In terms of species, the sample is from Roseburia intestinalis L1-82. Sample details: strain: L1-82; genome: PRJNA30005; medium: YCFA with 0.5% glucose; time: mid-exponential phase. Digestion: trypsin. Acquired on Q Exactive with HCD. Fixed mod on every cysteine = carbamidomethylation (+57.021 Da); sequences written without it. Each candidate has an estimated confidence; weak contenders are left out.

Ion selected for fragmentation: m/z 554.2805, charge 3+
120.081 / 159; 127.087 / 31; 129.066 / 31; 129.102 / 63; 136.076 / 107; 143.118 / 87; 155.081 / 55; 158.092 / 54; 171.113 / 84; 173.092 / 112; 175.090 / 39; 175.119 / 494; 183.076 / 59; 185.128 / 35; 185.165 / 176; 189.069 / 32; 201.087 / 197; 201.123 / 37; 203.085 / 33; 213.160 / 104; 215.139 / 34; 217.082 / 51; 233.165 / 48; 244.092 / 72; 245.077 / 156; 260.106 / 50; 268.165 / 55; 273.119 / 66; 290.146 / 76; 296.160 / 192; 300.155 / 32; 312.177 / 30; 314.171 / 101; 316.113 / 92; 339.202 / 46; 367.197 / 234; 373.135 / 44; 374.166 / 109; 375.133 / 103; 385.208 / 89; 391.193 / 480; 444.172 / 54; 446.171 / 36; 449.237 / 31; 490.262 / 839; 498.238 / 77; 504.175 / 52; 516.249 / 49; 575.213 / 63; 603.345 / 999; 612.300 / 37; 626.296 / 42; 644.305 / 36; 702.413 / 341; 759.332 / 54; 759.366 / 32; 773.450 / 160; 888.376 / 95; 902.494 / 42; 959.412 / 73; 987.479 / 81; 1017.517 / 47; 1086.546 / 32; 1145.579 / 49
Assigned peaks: 129.066 [internal-GA], 143.118 [internal-AV-CO], 158.092 [y1-NH3+], 171.113 [internal-AV], 173.092 [a2+], 175.090 [internal-AM-CO], 175.119 [y1+], 183.076 [b2-H2O+], 185.128 [internal-AL], 185.165 [internal-VL-CO], 189.069 [internal-MG], 201.087 [b2+], 201.123 [internal-VT], 203.085 [internal-AM], 213.160 [internal-VL], 217.082 [internal-TD], 244.092 [internal-GAD], 245.077 [internal-DE], 260.106 [internal-AMG], 273.119 [y2-NH3+], 290.146 [y2+], 296.160 [b3-H2O+], 300.155 [internal-EAV], 314.171 [b3+], 316.113 [internal-ADE], 367.197 [b4-H2O+], 373.135 [internal-GADE], 374.166 [y3-NH3+], 375.133 [internal-MGAD], 385.208 [b4+], 391.193 [y3+], 490.262 [y4+], 498.238 [b5-H2O+], 516.249 [b5+], 603.345 [y5+], 626.296 [b7-H2O+], 644.305 [b7+], 702.413 [y6+], 759.332 [b8+], 773.450 [y7+], 888.376 [b9+], 902.494 [y8+], 959.412 [b10+], 1017.517 [y9+], 1145.579 [y11+]
Suggested sequence: EALAMGADEAVLVTDR
Confidence: 99%
Calculated mass: 1659.8138 Da
Error: +3.5 ppm
Matched intensity: 86%
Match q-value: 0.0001
Protein match: Electron transfer flavoprotein small subunit (carD, C7G574)
Residues: 72-87
Residues the ladder does not order: E1-A2, G6-A7